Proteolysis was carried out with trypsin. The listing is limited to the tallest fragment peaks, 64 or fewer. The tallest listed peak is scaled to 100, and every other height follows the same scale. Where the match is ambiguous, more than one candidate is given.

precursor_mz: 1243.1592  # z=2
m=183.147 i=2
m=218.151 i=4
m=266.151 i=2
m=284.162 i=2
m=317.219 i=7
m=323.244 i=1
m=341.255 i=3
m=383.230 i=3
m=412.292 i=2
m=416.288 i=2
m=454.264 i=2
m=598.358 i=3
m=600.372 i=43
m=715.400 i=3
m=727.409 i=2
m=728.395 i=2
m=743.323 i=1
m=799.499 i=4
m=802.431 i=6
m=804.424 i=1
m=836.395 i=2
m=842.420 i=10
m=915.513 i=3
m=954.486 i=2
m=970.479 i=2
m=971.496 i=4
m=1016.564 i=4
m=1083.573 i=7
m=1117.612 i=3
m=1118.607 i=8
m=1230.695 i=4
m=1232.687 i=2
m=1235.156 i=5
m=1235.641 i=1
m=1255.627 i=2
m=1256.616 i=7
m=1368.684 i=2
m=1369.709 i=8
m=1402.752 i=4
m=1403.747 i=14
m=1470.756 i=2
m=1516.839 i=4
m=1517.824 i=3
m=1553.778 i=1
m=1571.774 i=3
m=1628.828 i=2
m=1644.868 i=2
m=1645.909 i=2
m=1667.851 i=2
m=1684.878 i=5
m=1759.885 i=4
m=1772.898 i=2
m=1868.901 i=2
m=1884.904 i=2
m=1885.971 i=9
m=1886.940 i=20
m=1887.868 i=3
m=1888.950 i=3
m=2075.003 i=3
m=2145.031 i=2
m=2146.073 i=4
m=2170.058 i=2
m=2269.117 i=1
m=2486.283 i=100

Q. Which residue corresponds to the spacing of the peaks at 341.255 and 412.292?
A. The match is alanine (A): gap 71.037, residue mass 71.037.

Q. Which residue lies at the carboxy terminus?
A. K (lysine).

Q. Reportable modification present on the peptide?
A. No, nothing to report.

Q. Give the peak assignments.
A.
mz,ion
218.151,y2
266.151,int PSV-H2O
284.162,int PSV
317.219,y3
323.244,b3-H2O
341.255,b3
383.230,int PSVV
412.292,b4
416.288,y4
454.264,int PSVVA
598.358,b6
600.372,y6
715.400,y7
802.431,y8
842.420,b8
915.513,y9
970.479,b9
1016.564,y10
1083.573,b10
1117.612,y11
1230.695,y12
1255.627,b12
1402.752,y14
1553.778,b15-NH3
1868.901,b18-NH3

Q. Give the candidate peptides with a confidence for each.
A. KIVAGEEDQLGDITTLSDPSVVAK (99%)

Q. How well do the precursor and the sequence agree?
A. m/z (calc) = 1243.1552; error = +3.2 ppm.

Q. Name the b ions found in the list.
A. b3, b4, b6, b8, b9, b10 and b12.

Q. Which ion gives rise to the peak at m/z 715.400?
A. The peak at m/z 715.400 is assigned to y7, which represents the last 7 residues (DPSVVAK), charge 1+.

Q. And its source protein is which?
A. Acetyl-coenzyme A synthetase (SMACR_04207, A0A8S8ZCQ0), residues 634 to 657.